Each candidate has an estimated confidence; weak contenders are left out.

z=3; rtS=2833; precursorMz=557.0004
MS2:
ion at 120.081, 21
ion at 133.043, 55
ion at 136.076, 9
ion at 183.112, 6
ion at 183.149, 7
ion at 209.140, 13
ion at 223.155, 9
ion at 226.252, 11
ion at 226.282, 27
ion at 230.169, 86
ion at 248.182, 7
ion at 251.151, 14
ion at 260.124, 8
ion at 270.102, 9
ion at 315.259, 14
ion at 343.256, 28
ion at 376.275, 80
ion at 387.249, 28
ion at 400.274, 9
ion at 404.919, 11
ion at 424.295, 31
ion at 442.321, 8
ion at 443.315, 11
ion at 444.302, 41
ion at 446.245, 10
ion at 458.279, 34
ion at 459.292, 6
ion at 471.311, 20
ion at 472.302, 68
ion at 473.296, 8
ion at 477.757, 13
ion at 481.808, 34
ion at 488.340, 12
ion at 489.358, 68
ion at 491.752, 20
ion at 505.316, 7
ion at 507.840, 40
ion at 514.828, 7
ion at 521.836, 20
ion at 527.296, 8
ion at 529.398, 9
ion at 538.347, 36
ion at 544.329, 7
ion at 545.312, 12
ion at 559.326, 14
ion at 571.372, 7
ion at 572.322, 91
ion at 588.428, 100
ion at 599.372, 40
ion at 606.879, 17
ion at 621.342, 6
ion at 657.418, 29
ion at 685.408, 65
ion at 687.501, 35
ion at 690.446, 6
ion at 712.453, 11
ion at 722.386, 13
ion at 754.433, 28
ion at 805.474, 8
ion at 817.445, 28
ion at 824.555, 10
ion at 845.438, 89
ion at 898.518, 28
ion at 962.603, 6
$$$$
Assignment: [+229.1629]-LDNIC[+57.0215]HVVLK[+229.1629]
Chance of being right: 0.99
Molecular formula: C69[13C]8H131N17[15N]2O19S | Precursor error: -0.3 ppm | Matched intensity: 50% | Bond coverage: 9 of 9 | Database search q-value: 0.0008 | Source protein: Chromodomain-helicase-DNA-binding protein 6 (CHD6, Q8TD26) | Observed mass: 1667.979 Da | Stretches of unproven order: none
Fragment matches:
- 376.275: y1
- 489.358: y2
- 588.428: y3
- 687.501: y4
- 824.555: y5
- 343.256: b1
- 458.279: b2
- 572.322: b3
- 685.408: b4
- 845.438: b5
- 491.752: b6²⁺
- 315.259: a1
- 544.329: a3
- 817.445: a5
- 133.043: imm. C(cam)
- 230.169: cleaved tag

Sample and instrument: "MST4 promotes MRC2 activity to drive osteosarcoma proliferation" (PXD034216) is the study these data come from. In terms of species, the sample is from Homo sapiens. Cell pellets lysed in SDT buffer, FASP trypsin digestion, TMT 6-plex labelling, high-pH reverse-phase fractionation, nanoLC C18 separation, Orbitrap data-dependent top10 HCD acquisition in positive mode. Experimental condition: strain: SaOS-2; material: osteosarcoma cells; tmt mix: MST4 overexpression and empty vector control, three replicates each. Proteolytic enzyme: trypsin. MS2 spectra: HCD, acquired on Orbitrap Fusion.